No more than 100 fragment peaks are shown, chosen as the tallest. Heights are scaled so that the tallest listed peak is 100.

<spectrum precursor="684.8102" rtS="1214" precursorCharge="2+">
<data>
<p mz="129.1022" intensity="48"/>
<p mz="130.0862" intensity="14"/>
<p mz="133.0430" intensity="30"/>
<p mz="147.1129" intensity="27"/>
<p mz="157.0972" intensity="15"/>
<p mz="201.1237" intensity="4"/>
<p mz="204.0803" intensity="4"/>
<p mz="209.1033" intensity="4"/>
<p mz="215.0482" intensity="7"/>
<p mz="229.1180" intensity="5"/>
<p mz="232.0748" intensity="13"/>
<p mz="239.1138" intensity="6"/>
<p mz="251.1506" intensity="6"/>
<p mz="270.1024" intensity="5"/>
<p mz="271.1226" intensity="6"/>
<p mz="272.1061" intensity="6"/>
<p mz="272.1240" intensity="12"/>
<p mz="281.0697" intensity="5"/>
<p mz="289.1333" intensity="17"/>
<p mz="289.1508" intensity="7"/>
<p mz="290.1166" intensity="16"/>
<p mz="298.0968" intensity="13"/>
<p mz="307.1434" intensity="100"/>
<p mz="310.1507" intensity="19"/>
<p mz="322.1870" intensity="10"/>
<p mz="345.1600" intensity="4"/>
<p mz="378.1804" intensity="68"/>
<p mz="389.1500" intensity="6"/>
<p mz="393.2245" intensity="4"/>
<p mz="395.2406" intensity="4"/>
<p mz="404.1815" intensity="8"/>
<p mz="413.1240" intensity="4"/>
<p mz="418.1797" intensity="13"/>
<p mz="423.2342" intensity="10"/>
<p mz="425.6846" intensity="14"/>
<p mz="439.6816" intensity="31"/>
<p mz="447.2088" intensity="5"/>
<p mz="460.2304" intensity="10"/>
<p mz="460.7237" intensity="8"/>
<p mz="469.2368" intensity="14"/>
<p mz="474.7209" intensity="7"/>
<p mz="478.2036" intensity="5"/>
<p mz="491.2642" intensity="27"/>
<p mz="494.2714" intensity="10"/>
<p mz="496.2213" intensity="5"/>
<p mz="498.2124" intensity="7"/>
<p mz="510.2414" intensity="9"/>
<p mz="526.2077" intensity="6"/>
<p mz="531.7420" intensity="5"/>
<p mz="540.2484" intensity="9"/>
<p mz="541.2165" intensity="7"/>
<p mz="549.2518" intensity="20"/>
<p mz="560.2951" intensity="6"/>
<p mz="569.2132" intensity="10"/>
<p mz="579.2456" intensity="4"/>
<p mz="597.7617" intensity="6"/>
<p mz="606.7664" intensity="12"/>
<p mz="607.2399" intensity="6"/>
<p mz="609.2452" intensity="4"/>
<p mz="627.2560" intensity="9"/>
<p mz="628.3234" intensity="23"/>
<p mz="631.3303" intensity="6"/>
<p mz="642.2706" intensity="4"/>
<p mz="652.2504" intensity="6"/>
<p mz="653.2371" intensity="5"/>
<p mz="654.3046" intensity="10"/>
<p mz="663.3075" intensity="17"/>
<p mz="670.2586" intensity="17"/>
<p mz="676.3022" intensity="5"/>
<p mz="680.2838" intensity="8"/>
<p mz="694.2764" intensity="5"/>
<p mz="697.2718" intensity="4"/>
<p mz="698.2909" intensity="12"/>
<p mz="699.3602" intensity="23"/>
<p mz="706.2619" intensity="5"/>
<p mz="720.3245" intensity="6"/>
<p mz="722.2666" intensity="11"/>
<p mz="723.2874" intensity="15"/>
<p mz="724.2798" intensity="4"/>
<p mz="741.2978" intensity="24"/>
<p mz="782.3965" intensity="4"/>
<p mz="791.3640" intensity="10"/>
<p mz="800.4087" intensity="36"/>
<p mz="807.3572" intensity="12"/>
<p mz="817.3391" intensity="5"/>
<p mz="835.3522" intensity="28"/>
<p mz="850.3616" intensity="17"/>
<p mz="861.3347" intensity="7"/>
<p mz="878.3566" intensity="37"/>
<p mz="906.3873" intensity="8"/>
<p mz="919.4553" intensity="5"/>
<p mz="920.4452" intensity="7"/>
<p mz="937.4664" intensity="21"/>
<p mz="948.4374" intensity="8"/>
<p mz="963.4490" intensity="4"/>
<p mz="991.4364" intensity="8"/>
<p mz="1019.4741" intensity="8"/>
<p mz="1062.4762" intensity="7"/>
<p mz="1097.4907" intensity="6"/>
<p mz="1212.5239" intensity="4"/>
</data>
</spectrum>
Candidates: {"(carb)-LDC(cam)HTAHIAC(cam)K": "50%", "(carb)-IDC(cam)HTAHIAC(cam)K": "50%"}
Mass alone cannot separate the I and L versions.
Peak annotations, taking the likeliest candidate: y1 at 147.1129, y2 at 307.1434, y3 at 378.1804, y4 at 491.2642, y5 at 628.3234, y6 at 699.3602, y7 at 800.4087, y8 at 937.4664, y8^2+ at 469.2368, y9 at 1097.4907, y9^2+ at 549.2518, y10 at 1212.5239, y10^2+ at 606.7664, b1 at 157.0972, b2 at 272.1240, b4 at 569.2132, b5 at 670.2586, b6 at 741.2978, b7 at 878.3566, b7^2+ at 439.6816, b8 at 991.4364, b8^2+ at 496.2213, b9 at 1062.4762, b9^2+ at 531.7420, y1-17 at 130.0862, y2-18 at 289.1333, y2-17 at 290.1166, y7-18 at 782.3965, y8-18 at 919.4553, y8-17 at 920.4452, y8-18^2+ at 460.2304, y8-17^2+ at 460.7237, y9-18^2+ at 540.2484, y10-18^2+ at 597.7617, b5-18 at 652.2504, b6-18 at 723.2874, a1 at 129.1022, a4 at 541.2165, a5 at 642.2706, a7 at 850.3616, a8 at 963.4490, parent-17^2+ at 676.3022, int(AC(cam)-28) at 204.0803, int(AH) at 209.1033, int(AC(cam)) at 232.0748, int(HT) at 239.1138, int(HI) at 251.1506, int(C(cam)H-28) at 270.1024, int(C(cam)H) at 298.0968, int(HTA) at 310.1507, int(AHI) at 322.1870, int(IAC(cam)) at 345.1600, int(AHIA) at 393.2245, int(DC(cam)H) at 413.1240, int(TAHI) at 423.2342, int(HTAH) at 447.2088, imm(C(cam)) at 133.0430

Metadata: Sampled organism(s): Homo sapiens. Sample conditions: clinical group: histologically normal; time: adult; material: natural killer cells; extract: basic reversed-phase peptide fractionation; method: basic reversed-phase fractionation, LTQ Orbitrap Elite; fraction: 24. Fragmentation by HCD.